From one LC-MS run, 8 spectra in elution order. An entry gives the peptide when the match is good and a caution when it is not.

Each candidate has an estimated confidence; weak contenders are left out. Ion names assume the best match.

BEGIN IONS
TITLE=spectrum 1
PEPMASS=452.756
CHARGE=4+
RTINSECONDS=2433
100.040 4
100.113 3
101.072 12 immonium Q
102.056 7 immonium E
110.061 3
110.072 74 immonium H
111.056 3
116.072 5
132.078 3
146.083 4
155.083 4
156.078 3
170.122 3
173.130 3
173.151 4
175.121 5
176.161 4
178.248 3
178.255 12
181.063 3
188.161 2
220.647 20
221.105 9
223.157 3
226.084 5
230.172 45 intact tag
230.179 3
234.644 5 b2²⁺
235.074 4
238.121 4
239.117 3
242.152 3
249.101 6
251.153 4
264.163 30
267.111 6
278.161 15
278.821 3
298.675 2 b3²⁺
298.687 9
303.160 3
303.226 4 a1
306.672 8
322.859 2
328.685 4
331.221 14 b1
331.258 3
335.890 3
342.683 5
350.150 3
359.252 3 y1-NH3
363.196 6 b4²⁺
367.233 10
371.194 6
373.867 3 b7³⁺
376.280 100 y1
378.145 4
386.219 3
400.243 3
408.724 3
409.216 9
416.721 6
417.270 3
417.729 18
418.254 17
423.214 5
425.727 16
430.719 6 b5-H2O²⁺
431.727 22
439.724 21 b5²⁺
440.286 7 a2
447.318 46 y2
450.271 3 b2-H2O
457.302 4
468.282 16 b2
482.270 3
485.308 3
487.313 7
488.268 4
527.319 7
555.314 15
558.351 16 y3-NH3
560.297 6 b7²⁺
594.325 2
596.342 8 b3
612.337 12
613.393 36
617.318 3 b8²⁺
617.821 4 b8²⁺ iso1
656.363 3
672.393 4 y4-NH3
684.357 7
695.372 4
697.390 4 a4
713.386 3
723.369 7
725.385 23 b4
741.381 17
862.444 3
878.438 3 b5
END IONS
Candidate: (+229.16)-THQEH(+15.99)LQNQAK(+229.16) [45%]

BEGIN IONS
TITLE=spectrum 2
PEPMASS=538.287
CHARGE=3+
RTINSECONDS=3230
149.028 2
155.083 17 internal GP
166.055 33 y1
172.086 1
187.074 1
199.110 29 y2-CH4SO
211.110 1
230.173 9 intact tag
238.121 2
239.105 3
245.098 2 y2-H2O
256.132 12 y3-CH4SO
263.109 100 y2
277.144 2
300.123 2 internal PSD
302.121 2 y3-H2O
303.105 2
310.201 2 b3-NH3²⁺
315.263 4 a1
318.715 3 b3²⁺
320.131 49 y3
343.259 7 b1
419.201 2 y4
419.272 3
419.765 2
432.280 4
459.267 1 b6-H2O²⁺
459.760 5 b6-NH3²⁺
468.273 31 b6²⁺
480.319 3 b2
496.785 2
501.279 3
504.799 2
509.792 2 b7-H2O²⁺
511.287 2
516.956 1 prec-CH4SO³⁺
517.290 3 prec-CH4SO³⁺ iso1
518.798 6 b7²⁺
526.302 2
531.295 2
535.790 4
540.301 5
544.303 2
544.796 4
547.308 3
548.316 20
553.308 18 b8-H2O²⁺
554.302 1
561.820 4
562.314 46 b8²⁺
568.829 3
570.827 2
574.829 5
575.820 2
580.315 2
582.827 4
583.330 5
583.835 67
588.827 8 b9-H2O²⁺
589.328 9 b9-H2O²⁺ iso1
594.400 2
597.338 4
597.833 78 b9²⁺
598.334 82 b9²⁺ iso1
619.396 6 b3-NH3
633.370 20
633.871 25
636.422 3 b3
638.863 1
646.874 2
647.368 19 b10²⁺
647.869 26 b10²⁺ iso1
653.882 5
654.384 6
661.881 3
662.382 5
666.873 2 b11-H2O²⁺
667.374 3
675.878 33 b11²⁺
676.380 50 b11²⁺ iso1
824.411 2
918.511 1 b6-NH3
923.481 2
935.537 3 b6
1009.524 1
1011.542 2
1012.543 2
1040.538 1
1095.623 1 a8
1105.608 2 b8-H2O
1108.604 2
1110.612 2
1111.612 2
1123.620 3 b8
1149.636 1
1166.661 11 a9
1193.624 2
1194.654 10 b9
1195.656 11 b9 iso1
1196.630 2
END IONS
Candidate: (+229.16)-IHRPSDTSAVGPM(+15.99) [99%]

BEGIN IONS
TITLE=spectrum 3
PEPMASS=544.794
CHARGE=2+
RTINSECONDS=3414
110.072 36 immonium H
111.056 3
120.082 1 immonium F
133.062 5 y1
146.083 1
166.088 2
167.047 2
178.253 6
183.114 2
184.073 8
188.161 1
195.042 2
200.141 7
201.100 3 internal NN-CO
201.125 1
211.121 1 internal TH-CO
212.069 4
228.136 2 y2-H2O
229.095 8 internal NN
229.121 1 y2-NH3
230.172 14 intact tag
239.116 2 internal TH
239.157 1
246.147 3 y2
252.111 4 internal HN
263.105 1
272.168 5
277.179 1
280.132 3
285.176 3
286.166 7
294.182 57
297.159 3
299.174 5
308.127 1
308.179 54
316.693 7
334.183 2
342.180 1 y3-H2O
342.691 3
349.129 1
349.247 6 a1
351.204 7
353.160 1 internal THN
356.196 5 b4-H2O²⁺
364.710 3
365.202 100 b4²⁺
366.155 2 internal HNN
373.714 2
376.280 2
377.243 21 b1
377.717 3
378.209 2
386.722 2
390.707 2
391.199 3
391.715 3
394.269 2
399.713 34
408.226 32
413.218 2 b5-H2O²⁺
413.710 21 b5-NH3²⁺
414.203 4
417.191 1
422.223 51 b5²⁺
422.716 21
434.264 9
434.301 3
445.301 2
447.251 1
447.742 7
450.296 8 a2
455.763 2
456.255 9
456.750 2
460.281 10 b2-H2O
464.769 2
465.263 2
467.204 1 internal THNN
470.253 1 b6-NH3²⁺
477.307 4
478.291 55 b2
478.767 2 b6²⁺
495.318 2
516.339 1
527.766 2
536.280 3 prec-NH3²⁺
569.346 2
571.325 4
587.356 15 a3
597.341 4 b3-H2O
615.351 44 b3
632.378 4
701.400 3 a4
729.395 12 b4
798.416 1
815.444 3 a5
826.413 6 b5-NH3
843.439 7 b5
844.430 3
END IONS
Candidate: (+229.16)-FTHNNIN [98%]

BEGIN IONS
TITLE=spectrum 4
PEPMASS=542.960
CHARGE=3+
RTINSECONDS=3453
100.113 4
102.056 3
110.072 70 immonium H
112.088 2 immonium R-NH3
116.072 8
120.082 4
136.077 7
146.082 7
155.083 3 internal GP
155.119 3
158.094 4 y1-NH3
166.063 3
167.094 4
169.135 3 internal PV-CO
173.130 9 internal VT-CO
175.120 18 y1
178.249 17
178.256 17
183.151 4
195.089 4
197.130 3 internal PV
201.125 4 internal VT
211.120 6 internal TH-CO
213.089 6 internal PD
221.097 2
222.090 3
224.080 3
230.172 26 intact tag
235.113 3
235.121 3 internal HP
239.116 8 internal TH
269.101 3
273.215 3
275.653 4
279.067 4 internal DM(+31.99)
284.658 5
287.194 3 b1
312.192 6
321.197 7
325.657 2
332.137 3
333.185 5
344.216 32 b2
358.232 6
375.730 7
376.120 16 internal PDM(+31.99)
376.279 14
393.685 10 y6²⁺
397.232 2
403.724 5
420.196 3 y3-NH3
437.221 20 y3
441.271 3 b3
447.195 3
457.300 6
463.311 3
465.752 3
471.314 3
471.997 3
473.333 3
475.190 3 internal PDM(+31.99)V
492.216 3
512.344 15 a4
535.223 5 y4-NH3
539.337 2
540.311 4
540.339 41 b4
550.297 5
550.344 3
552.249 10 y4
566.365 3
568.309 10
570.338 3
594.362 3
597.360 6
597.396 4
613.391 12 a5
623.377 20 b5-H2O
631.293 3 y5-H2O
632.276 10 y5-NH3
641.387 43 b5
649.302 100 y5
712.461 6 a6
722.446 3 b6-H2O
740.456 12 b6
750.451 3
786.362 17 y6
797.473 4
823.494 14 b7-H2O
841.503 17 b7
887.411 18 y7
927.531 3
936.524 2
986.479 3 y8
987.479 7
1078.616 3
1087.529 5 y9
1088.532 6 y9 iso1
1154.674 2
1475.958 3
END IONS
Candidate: (+229.16)-GGPVTVTHPDM(+31.99)VR [85%]

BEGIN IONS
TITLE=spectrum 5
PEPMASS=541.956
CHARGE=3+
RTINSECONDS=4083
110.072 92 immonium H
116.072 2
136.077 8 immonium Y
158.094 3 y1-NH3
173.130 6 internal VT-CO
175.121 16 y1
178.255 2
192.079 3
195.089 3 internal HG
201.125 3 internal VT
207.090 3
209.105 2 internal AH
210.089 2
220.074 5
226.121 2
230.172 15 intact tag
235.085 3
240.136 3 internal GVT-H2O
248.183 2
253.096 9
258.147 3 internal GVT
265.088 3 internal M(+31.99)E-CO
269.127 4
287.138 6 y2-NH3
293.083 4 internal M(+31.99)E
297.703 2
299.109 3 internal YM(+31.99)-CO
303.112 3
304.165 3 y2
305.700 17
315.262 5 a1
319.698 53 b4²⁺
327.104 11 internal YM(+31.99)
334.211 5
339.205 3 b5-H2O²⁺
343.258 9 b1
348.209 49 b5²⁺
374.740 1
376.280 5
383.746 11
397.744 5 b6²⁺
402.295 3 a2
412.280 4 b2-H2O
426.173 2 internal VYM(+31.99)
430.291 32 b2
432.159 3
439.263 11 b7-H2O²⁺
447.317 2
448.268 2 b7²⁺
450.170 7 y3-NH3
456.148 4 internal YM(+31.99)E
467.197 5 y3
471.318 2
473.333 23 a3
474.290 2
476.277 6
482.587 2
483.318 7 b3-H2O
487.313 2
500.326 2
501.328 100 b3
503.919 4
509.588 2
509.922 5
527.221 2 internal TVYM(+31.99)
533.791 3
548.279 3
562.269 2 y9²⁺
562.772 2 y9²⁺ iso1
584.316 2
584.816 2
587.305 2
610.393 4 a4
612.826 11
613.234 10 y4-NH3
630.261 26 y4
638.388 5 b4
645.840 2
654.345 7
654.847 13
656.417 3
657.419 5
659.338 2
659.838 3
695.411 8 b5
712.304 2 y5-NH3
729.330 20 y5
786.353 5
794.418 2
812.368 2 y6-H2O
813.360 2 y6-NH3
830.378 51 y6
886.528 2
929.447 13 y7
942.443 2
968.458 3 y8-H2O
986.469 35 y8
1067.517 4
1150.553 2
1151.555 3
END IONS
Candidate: (+229.16)-LSAHGVTVYM(+31.99)ER [90%]

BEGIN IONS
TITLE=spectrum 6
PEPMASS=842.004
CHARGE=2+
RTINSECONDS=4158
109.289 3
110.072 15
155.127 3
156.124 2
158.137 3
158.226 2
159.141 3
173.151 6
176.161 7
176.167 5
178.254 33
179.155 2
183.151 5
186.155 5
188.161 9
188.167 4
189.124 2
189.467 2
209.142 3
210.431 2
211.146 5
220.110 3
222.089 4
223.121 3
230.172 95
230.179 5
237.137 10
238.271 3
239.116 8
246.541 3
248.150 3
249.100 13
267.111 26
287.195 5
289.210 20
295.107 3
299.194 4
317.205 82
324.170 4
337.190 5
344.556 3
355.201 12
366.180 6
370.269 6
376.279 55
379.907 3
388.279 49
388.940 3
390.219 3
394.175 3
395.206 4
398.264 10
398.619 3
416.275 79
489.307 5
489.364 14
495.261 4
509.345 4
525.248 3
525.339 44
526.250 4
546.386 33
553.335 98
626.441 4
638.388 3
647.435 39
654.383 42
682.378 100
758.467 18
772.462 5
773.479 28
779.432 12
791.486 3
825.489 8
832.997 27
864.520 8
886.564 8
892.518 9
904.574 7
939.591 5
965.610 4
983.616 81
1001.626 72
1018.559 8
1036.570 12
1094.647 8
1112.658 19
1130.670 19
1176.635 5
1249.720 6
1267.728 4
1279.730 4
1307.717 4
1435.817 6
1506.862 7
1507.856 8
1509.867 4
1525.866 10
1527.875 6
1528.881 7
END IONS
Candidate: no peptide assigned

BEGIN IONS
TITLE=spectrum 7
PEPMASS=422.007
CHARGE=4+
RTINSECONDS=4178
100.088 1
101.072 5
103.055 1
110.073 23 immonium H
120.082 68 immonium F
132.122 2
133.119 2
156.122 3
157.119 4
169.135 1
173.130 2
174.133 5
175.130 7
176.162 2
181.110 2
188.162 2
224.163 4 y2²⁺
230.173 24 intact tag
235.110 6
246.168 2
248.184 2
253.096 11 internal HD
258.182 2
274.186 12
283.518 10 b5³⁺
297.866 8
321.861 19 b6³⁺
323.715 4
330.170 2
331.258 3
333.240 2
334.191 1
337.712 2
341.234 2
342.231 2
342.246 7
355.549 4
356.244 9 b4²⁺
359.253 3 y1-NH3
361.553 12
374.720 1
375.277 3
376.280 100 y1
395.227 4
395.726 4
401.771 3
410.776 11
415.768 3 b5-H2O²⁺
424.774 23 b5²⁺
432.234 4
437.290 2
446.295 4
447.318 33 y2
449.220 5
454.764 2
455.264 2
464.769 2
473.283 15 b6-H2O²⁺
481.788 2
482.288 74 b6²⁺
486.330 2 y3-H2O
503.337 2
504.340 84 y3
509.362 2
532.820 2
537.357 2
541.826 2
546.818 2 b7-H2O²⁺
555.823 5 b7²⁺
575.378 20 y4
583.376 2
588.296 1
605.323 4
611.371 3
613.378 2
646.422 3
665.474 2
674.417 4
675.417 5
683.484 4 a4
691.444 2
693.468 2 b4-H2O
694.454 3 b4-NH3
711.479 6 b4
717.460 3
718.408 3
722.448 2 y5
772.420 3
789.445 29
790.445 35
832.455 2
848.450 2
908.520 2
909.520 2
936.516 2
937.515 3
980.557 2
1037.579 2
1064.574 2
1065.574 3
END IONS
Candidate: (+229.16)-LRP(+15.99)VHDFAGAK(+229.16) [40%]

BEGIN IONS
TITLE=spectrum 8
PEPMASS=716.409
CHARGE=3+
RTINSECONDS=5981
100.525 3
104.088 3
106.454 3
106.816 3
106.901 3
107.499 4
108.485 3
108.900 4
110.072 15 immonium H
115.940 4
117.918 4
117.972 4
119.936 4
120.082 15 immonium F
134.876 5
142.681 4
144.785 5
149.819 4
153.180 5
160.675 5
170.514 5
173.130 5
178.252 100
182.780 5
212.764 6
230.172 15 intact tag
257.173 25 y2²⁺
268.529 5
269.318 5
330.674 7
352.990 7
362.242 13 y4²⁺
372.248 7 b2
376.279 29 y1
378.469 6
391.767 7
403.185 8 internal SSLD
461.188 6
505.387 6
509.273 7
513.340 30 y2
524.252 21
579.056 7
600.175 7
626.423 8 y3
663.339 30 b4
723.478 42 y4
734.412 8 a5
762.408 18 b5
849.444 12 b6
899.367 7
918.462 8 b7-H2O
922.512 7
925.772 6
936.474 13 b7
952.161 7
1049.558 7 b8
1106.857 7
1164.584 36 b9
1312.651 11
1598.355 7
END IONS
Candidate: (+229.16)-AAM(+31.99)QVSSLDFIPLHK(+229.16) [90%]

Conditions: Sample from Desulfitobacterium hafniense DCB-2. Sample conditions: strain: DCB-2; material: cells; extract: OFF-Gel peptide fraction; fraction: 09. The peptides come from proteins digested with trypsin. Fragmentation was carried out by HCD, with Orbitrap Fusion Lumos as the instrument.